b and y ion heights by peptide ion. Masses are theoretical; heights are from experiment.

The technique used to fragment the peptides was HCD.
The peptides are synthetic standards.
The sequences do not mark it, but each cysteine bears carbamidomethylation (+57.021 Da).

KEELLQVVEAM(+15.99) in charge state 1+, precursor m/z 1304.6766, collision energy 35
- 166.053 = 11 <y1>
- 237.090 = 18 <y2>
- 258.145 = 17 <b2>
- 366.133 = 4 <y3>
- 387.187 = 17 <b3>
- 465.201 = 9 <y4>
- 500.271 = 30 <b4>
- 564.270 = 3 <y5>
- 613.356 = 53 <b5>
- 692.328 = 7 <y6>
- 741.414 = 62 <b6>
- 840.483 = 100 <b7>
- 939.551 = 57 <b8>
- 1068.594 = 31 <b9>
- 1139.631 = 19 <b10>

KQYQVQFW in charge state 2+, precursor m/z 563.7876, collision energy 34
- 205.097 = 100 <y1>
- 257.161 = 9 <b2>
- 274.645 = 6 <b4^2>
- 324.179 = 5 <b5^2>
- 352.166 = 65 <y2>
- 420.224 = 5 <b3>
- 480.224 = 3 <y3>
- 548.283 = 29 <b4>
- 647.351 = 38 <b5>
- 775.410 = 35 <b6>
- 922.478 = 16 <b7>

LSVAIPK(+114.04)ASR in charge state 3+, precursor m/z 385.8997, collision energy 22
- 175.119 = 1 <y1>
- 201.123 = 9 <b2>
- 262.151 = 3 <y2>
- 300.192 = 3 <b3>
- 333.188 = 11 <y3>
- 336.693 = 100 <y5^2>
- 371.229 = 18 <b4>
- 393.235 = 10 <y6^2>
- 428.754 = 3 <y7^2>
- 478.288 = 5 <y8^2>
- 484.313 = 4 <b5>
- 521.804 = 5 <y9^2>
- 575.326 = 4 <y4>
- 672.379 = 41 <y5>
- 785.463 = 4 <y6>
- 856.500 = 5 <y7>

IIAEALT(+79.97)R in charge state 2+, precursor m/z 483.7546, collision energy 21
- 175.119 = 1 <y1>
- 227.175 = 40 <b2>
- 298.213 = 7 <b3>
- 370.671 = 2 <y6^2>
- 427.213 = 3 <y7^2>
- 427.255 = 2 <b4>
- 469.217 = 2 <y3>
- 498.292 = 1 <b5>
- 540.254 = 8 <y4>
- 669.297 = 7 <y5>
- 740.334 = 100 <y6>
- 853.418 = 8 <y7>

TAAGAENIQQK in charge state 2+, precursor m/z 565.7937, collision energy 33
- 147.113 = 16 <y1>
- 173.092 = 100 <b2>
- 244.129 = 14 <b3>
- 275.171 = 12 <y2>
- 301.151 = 12 <b4>
- 372.188 = 3 <b5>
- 403.230 = 27 <y3>
- 415.722 = 3 <y7^2>
- 479.751 = 5 <y9^2>
- 501.230 = 3 <b6>
- 516.314 = 14 <y4>
- 615.273 = 2 <b7>
- 630.357 = 29 <y5>
- 728.357 = 2 <b8>
- 759.400 = 30 <y6>
- 830.437 = 17 <y7>
- 887.458 = 59 <y8>
- 958.495 = 64 <y9>
- 1029.532 = 3 <y10>

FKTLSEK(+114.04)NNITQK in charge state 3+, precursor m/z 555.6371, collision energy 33
- 147.113 = 57 <y1>
- 275.171 = 24 <y2>
- 276.171 = 71 <b2>
- 359.198 = 18 <y6^2>
- 376.219 = 100 <y3>
- 377.218 = 26 <b3>
- 480.267 = 17 <y7^2>
- 489.303 = 29 <y4>
- 490.302 = 12 <b4>
- 577.334 = 9 <b5>
- 588.304 = 37 <y9^2>
- 588.804 = 23 <b9^2>
- 603.346 = 40 <y5>
- 644.846 = 10 <y10^2>
- 695.370 = 21 <y11^2>
- 695.870 = 12 <b11^2>
- 717.389 = 64 <y6>
- 759.418 = 17 <y12^2>
- 959.527 = 14 <y7>
- 1088.569 = 9 <y8>
- 1175.601 = 21 <y9>
- 1176.601 = 17 <b9>

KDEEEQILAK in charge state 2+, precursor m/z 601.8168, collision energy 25
- 147.113 = 50 <y1>
- 218.150 = 83 <y2>
- 244.129 = 17 <b2>
- 331.234 = 33 <y3>
- 701.419 = 17 <y6>
- 872.400 = 33 <b7>
- 959.504 = 33 <y8>
- 985.484 = 33 <b8>
- 1056.521 = 33 <b9>
- 1074.531 = 100 <y9>

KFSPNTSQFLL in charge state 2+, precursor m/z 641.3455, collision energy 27
- 132.102 = 11 <y1>
- 245.186 = 28 <y2>
- 276.171 = 4 <b2>
- 338.177 = 1 <b6^2>
- 363.203 = 12 <b3>
- 381.693 = 2 <b7^2>
- 392.254 = 4 <y3>
- 445.722 = 9 <b8^2>
- 519.256 = 37 <b9^2>
- 520.313 = 2 <y4>
- 574.298 = 4 <b5>
- 575.798 = 13 <b10^2>
- 675.346 = 10 <b6>
- 762.378 = 8 <b7>
- 890.437 = 54 <b8>
- 919.488 = 7 <y8>
- 1006.520 = 2 <y9>
- 1037.505 = 100 <b9>
- 1150.589 = 16 <b10>

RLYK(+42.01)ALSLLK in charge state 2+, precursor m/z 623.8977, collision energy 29
- 147.113 = 60 <y1>
- 260.197 = 45 <y2>
- 337.703 = 14 <b5^2>
- 373.281 = 9 <y3>
- 394.245 = 9 <b6^2>
- 433.256 = 1 <b3>
- 437.761 = 30 <b7^2>
- 460.313 = 11 <y4>
- 494.303 = 5 <b8^2>
- 550.845 = 3 <b9^2>
- 573.397 = 3 <y5>
- 603.361 = 9 <b4>
- 644.434 = 5 <y6>
- 674.398 = 22 <b5>
- 787.482 = 20 <b6>
- 874.515 = 47 <b7>
- 987.599 = 100 <b8>
- 1090.687 = 4 <y9>
- 1100.683 = 79 <b9>

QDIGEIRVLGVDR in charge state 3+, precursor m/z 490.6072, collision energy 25
- 175.119 = 5 <y1>
- 244.093 = 7 <b2>
- 357.177 = 3 <b3>
- 389.214 = 2 <y3>
- 407.748 = 7 <y7^2>
- 446.236 = 18 <y4>
- 456.251 = 2 <b8^2>
- 464.290 = 36 <y8^2>
- 528.812 = 15 <y9^2>
- 557.322 = 100 <y10^2>
- 559.320 = 6 <y5>
- 613.864 = 28 <y11^2>
- 658.388 = 2 <y6>
- 671.378 = 16 <y12^2>

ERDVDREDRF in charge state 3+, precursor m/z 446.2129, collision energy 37
- 166.086 = 32 <y1>
- 201.093 = 5 <b3^2>
- 286.151 = 16 <b2>
- 322.187 = 38 <y2>
- 361.683 = 59 <y5^2>
- 386.191 = 22 <b6^2>
- 401.178 = 100 <b3>
- 419.196 = 32 <y6^2>
- 437.214 = 35 <y3>
- 450.712 = 8 <b7^2>
- 468.730 = 43 <y7^2>
- 500.246 = 22 <b4>
- 508.226 = 57 <b8^2>
- 526.244 = 62 <y8^2>
- 566.257 = 41 <y4>
- 615.273 = 65 <b5>